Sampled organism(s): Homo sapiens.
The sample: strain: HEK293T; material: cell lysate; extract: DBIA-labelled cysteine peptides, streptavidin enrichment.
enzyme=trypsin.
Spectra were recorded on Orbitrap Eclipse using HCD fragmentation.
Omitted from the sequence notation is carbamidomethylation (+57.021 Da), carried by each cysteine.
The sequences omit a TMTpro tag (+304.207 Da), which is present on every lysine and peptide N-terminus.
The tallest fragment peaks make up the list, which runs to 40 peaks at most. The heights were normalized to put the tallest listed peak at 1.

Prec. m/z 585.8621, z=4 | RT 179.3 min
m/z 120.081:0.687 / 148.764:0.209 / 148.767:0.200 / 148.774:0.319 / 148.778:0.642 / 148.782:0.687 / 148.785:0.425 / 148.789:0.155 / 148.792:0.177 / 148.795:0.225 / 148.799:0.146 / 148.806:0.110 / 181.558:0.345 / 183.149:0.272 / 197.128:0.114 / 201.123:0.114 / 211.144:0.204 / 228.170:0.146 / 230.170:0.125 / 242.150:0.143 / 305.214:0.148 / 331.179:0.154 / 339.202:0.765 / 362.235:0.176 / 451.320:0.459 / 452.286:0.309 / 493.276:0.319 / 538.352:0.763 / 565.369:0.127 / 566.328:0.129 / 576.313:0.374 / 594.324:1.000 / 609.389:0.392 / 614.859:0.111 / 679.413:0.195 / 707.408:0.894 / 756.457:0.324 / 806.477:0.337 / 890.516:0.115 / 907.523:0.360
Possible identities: {"GMTLVTPLQLLLFASK": "very high"}
Mods: only the fixed ones
Theoretical neutral mass: 2339.4148 Da
Error: +1.9 ppm
Bonds covered: 10 of 15
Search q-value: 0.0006
Protein's organism: Homo sapiens
Neutral mass: 2339.419 Da
Peak labels:
| m/z | ion |
|---|---|
| 451.320 | y1 +K |
| 538.352 | y2 +S |
| 609.389 | y3 +A |
| 756.457 | y4 +F |
| 362.235 | b1 +G |
| 493.276 | b2 +M |
| 594.324 | b3 +T |
| 707.408 | b4 +L |
| 806.477 | b5 +V |
| 907.523 | b6 +T |
| 576.313 | b3-H2O |
| 566.328 | a3 |
| 679.413 | a4 |
| 183.149 | internal-PL-CO |
| 201.123 | internal-VT |
| 211.144 | internal-PL |
| 242.150 | internal-LQ |
| 339.202 | internal-PLQ |
| 452.286 | internal-PLQL |
| 565.369 | internal-PLQLL |
| 120.081 | immonium F |
| 305.214 | whole tag |